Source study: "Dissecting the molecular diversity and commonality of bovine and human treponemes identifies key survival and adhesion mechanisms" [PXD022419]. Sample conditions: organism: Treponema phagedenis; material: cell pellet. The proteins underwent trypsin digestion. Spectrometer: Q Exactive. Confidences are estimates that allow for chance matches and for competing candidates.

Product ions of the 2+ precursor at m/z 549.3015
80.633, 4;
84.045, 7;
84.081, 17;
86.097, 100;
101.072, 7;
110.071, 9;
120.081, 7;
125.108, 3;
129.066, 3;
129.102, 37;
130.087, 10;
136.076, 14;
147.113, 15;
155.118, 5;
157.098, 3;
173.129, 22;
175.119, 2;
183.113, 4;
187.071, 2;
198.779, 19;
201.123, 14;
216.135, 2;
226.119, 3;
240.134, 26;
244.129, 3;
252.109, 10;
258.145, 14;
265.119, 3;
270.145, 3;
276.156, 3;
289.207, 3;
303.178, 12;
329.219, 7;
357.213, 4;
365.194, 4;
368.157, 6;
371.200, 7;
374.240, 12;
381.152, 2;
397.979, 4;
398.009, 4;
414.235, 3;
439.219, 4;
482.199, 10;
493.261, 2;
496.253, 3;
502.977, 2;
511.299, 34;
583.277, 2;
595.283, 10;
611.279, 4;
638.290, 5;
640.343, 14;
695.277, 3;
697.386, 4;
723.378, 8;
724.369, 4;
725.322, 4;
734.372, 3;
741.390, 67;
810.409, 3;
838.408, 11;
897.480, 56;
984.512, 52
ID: LSGVTEHNLK
Confidence: 99%
Monoisotopic mass: 1096.5877 Da; From protein: UvrABC system protein A (uvrA, A0A0B7GW84); Position in protein: 629-638; Measured neutral mass: 1096.588 Da
Labelled peaks: immonium E-H2O 84.045; immonium K-NH3 84.081; immonium L/I 86.097; immonium H 110.071; y1-H2O 129.102; y1-NH3 130.087; y1 147.113; internal-GV 157.098; a2 173.129; b2-H2O 183.113; b2 201.123; internal-SGV-H2O 226.119; b3-H2O 240.134; internal-SGV 244.129; internal-HN 252.109; b3 258.145; a4 329.219; b4 357.213; internal-HNL 365.194; internal-TEH 368.157; y6^2 371.200; y3 374.240; internal-EHN 381.152; internal-TEHN 482.199; y4 511.299; y5 640.343; y6-H2O 723.378; b7 724.369; y6 741.390; a8 810.409; b8 838.408; y8 897.480; y9 984.512